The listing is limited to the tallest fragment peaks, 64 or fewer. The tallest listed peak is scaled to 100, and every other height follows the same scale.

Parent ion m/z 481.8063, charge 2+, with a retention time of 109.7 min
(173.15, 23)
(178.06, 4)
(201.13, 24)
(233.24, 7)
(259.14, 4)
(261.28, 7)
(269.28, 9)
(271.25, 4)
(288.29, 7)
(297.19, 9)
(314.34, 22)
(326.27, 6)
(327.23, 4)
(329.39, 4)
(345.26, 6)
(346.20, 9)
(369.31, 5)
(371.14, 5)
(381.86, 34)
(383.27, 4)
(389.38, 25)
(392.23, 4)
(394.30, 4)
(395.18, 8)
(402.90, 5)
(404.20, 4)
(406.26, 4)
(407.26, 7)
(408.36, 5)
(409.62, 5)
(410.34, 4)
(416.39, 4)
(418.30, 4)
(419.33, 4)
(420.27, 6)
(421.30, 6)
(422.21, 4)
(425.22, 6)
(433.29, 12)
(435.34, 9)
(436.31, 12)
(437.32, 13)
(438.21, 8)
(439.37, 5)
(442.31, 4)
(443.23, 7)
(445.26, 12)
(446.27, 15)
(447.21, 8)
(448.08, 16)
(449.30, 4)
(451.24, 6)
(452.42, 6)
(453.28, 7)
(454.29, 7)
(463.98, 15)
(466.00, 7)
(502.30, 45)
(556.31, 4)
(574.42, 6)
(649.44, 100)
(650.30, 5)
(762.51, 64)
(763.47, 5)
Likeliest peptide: SLIFITLR
Conf.: probable
Modifications: none
Chemical formula: C46H79N11O11
Calculated monoisotopic mass: 961.5961 Da
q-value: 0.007
Measured neutral mass: 961.598 Da
Labelled peaks: {"a2+": 173.15, "b2+": 201.13, "y2+": 288.29, "b3-NH3+": 297.19, "b3+": 314.34, "y6++": 381.86, "y3+": 389.38, "a4+": 433.29, "b4-H2O+": 443.23, "y4+": 502.30, "b5-H2O+": 556.31, "b5+": 574.42, "y5+": 649.44, "y5+ 13C": 650.30, "y6+": 762.51, "y6+ 13C": 763.47}

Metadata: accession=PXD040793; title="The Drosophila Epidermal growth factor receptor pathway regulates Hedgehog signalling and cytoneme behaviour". Derived from Drosophila melanogaster. Conditions of this sample: material: whole larvae; genotype: act-Gal4, Gal80ts > UAS-Ihog-RFP; treatment: RFP-Trap pull-down of Ihog-RFP; time: 18 h transgene expression; extract: RFP-Trap immunoprecipitate. The protein sample was treated with trypsin for digestion. Precursors were fragmented using CID; instrument: LTQ Orbitrap Velos. Fragment m/z values are accurate only to about 0.5.